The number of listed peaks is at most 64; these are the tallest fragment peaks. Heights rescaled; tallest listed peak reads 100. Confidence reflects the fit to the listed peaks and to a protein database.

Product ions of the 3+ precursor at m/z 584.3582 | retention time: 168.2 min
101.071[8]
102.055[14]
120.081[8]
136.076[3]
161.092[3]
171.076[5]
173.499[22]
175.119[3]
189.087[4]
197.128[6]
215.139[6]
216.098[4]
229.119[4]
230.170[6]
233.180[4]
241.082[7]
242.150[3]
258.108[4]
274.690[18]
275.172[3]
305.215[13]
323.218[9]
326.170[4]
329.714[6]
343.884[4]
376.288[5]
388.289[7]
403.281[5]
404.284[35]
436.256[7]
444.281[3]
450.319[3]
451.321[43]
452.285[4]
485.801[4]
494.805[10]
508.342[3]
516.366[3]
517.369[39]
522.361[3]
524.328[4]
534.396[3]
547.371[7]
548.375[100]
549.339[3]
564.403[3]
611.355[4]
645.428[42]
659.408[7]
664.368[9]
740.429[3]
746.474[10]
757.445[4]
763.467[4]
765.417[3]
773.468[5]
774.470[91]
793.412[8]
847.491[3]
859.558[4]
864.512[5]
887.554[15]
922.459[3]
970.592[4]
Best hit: [TMTpro]-VLQEITSQPK[TMTpro]
Confidence: confident, 99%
Theoretical neutral mass: 1750.0486 Da | Mass error: +2.4 ppm | Intensity explained: 72% | Cleavages seen: 8 of 9 | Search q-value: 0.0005 | Source protein: Cullin-associated NEDD8-dissociated protein 1 (Cand1, Q6ZQ38)
Fragment ions: imm(Q) = 101.071, imm(E) = 102.055, internal-TS-28 = 161.092, internal-TS-18 = 171.076, internal-TS = 189.087, internal-IT-18 = 197.128, internal-IT = 215.139, internal-SQ = 216.098, internal-LQ = 242.150, internal-QE = 258.108, y2^2+ = 274.690, intact tag = 305.215, a1 = 376.288, b1 = 404.284, y1 = 451.321, b2 = 517.369, y2 = 548.375, b3 = 645.428, y3-17 = 659.408, a4 = 746.474, b4-17 = 757.445, y4 = 763.467, b4 = 774.470, y5-17 = 847.491, a5 = 859.558, y5 = 864.512, b5 = 887.554, b6-18 = 970.592

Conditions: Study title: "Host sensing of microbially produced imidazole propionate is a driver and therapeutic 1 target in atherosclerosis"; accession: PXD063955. In terms of species, the sample is from Mus musculus. Proteolysis was carried out with trypsin. Fragmentation: HCD; instrument: Orbitrap Fusion.